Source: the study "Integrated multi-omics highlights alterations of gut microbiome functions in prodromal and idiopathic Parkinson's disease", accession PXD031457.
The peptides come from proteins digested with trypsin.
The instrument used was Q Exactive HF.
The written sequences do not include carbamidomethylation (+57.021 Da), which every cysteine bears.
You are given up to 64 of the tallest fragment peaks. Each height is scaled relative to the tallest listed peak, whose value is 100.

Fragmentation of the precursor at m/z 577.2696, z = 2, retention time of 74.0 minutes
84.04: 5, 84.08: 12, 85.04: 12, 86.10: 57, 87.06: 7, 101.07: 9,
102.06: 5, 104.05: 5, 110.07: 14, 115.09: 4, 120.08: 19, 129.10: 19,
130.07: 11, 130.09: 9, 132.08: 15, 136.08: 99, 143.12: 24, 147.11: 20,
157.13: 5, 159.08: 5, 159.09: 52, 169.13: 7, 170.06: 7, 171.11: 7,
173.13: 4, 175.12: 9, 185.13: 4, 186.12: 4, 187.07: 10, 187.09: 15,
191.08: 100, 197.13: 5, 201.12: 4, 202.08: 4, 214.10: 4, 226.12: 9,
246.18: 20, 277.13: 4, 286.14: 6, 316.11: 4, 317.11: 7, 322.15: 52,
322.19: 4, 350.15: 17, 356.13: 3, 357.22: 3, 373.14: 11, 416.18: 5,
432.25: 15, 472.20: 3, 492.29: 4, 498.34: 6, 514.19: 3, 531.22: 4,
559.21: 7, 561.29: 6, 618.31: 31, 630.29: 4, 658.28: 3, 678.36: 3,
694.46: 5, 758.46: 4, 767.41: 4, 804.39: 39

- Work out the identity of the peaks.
  147.11 [y(1)+ +K], 246.18 [y(2)+ +V], 432.25 [y(4)+ +GE], 561.29 [y(5)+ +E], 618.31 [y(6)+ +G], 804.39 [y(7)+ +W], 350.15 [b(2)+ +YW], 129.10 [y(1)-H2O+], 130.09 [y(1)-NH3+], 357.22 [y(3)-H2O+], 322.15 [a(2)+], 159.08 [GE-CO internal], 187.07 [GE internal], 286.14 [GEV internal], 316.11 [EGE internal], 373.14 [GEGE internal], 84.04 [Imm-E-H2O], 84.08 [Imm-K-NH3], 102.06 [Imm-E], 136.08 [Imm-Y], 159.09 [Imm-W]

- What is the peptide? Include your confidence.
  1. YWWGEGEVK (high, 99%)

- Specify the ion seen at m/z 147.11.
  The peak at m/z 147.11 is y(1)+: the last residue (K), charge 1+.